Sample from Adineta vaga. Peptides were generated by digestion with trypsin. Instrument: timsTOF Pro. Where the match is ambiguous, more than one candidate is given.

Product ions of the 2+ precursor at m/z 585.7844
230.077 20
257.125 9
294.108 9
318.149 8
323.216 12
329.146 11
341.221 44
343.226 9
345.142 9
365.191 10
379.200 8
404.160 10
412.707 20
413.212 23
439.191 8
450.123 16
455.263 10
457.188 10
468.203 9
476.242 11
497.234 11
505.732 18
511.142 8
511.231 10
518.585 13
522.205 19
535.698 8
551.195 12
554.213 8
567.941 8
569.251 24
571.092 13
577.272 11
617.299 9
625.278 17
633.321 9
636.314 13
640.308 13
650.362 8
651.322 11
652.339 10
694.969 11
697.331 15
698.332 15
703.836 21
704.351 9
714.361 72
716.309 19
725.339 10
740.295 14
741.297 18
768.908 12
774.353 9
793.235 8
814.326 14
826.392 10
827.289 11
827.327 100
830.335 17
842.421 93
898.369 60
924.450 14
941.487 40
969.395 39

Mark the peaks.
- 341.221: y(3)
- 455.263: y(4)
- 714.361: y(6)
- 842.421: y(7)
- 941.487: y(8)
- 230.077: b(2)
- 329.146: b(3)
- 716.309: b(6)
- 697.331: y(6)-17
- 924.450: y(8)-17
- 439.191: b(4)-18
- 577.272: parent-17^2+

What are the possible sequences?
DNVQQMNPPK
Estimated confidence: 0.99
Next best: nothing close

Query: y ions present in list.
y3, y4, y6, y7 and y8.